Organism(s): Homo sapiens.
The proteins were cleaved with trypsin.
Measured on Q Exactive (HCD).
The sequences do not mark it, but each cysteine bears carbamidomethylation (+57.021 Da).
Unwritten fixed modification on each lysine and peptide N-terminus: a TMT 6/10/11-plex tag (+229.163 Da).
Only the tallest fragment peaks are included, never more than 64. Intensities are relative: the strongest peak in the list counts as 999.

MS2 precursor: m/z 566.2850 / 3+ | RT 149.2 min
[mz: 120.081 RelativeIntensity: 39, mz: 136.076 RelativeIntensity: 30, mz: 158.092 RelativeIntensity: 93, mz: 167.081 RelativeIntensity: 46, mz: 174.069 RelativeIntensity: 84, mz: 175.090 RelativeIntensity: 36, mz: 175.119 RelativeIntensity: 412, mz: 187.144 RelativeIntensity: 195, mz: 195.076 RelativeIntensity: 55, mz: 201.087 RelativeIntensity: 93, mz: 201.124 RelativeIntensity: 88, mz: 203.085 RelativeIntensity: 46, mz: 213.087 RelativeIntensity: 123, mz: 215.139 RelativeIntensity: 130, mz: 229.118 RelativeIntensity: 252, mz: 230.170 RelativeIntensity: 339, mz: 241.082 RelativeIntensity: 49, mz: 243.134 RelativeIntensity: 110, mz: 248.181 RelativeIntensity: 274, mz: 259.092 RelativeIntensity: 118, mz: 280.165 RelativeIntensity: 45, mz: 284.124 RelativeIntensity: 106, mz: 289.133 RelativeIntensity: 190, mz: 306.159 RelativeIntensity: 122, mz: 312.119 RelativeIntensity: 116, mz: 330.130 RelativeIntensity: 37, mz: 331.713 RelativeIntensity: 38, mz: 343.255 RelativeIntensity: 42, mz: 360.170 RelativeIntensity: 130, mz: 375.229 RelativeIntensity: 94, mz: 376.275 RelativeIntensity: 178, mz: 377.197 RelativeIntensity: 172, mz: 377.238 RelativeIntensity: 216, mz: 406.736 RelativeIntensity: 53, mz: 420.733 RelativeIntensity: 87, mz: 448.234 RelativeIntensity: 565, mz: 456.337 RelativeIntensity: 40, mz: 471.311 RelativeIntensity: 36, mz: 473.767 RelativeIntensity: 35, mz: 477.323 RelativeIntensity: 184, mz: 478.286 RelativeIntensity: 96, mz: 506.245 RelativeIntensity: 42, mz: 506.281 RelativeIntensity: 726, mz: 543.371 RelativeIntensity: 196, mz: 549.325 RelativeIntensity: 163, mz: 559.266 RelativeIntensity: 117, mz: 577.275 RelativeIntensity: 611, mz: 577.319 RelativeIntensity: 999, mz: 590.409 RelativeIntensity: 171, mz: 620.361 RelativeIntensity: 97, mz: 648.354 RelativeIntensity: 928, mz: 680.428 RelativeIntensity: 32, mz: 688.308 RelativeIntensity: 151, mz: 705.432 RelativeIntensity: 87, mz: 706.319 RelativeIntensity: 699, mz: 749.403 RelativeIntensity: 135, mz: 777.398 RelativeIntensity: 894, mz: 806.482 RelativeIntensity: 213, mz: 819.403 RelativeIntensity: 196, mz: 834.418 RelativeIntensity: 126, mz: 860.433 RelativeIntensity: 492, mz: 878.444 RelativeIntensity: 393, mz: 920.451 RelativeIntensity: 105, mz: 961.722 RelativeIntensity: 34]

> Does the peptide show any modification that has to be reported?
No.

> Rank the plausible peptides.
{"FEAAETLEEAAMR": "confident"}

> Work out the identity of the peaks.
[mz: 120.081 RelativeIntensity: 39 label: Imm-F, mz: 136.076 RelativeIntensity: 30 label: unassigned, mz: 158.092 RelativeIntensity: 93 label: y1-NH3+, mz: 167.081 RelativeIntensity: 46 label: unassigned, mz: 174.069 RelativeIntensity: 84 label: unassigned, mz: 175.090 RelativeIntensity: 36 label: internal AM-CO, mz: 175.119 RelativeIntensity: 412 label: y1+, mz: 187.144 RelativeIntensity: 195 label: internal TL-CO, mz: 195.076 RelativeIntensity: 55 label: unassigned, mz: 201.087 RelativeIntensity: 93 label: internal EA, mz: 201.124 RelativeIntensity: 88 label: unassigned, mz: 203.085 RelativeIntensity: 46 label: internal AM, mz: 213.087 RelativeIntensity: 123 label: unassigned, mz: 215.139 RelativeIntensity: 130 label: internal TL, mz: 229.118 RelativeIntensity: 252 label: unassigned, mz: 230.170 RelativeIntensity: 339 label: intact tag, mz: 241.082 RelativeIntensity: 49 label: internal EE-H2O, mz: 243.134 RelativeIntensity: 110 label: internal LE, mz: 248.181 RelativeIntensity: 274 label: unassigned, mz: 259.092 RelativeIntensity: 118 label: internal EE, mz: 280.165 RelativeIntensity: 45 label: unassigned, mz: 284.124 RelativeIntensity: 106 label: unassigned, mz: 289.133 RelativeIntensity: 190 label: y2-NH3+, mz: 306.159 RelativeIntensity: 122 label: y2+, mz: 312.119 RelativeIntensity: 116 label: internal EEA-H2O, mz: 330.130 RelativeIntensity: 37 label: internal EEA, mz: 331.713 RelativeIntensity: 38 label: unassigned, mz: 343.255 RelativeIntensity: 42 label: unassigned, mz: 360.170 RelativeIntensity: 130 label: y3-NH3+, mz: 375.229 RelativeIntensity: 94 label: unassigned, mz: 376.275 RelativeIntensity: 178 label: unassigned, mz: 377.197 RelativeIntensity: 172 label: y3+, mz: 377.238 RelativeIntensity: 216 label: b1+, mz: 406.736 RelativeIntensity: 53 label: unassigned, mz: 420.733 RelativeIntensity: 87 label: unassigned, mz: 448.234 RelativeIntensity: 565 label: y4+, mz: 456.337 RelativeIntensity: 40 label: unassigned, mz: 471.311 RelativeIntensity: 36 label: unassigned, mz: 473.767 RelativeIntensity: 35 label: unassigned, mz: 477.323 RelativeIntensity: 184 label: unassigned, mz: 478.286 RelativeIntensity: 96 label: a2+, mz: 506.245 RelativeIntensity: 42 label: unassigned, mz: 506.281 RelativeIntensity: 726 label: b2+, mz: 543.371 RelativeIntensity: 196 label: unassigned, mz: 549.325 RelativeIntensity: 163 label: a3+, mz: 559.266 RelativeIntensity: 117 label: y5-H2O+, mz: 577.275 RelativeIntensity: 611 label: y5+, mz: 577.319 RelativeIntensity: 999 label: b3+, mz: 590.409 RelativeIntensity: 171 label: unassigned, mz: 620.361 RelativeIntensity: 97 label: a4+, mz: 648.354 RelativeIntensity: 928 label: b4+, mz: 680.428 RelativeIntensity: 32 label: unassigned, mz: 688.308 RelativeIntensity: 151 label: y6-H2O+, mz: 705.432 RelativeIntensity: 87 label: unassigned, mz: 706.319 RelativeIntensity: 699 label: y6+, mz: 749.403 RelativeIntensity: 135 label: a5+, mz: 777.398 RelativeIntensity: 894 label: b5+, mz: 806.482 RelativeIntensity: 213 label: unassigned, mz: 819.403 RelativeIntensity: 196 label: y7+, mz: 834.418 RelativeIntensity: 126 label: unassigned, mz: 860.433 RelativeIntensity: 492 label: b6-H2O+, mz: 878.444 RelativeIntensity: 393 label: b6+, mz: 920.451 RelativeIntensity: 105 label: y8+, mz: 961.722 RelativeIntensity: 34 label: unassigned]

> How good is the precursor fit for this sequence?
m/z calculated: 566.2853. Resulting error: -0.5 ppm.

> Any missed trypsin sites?
There are none.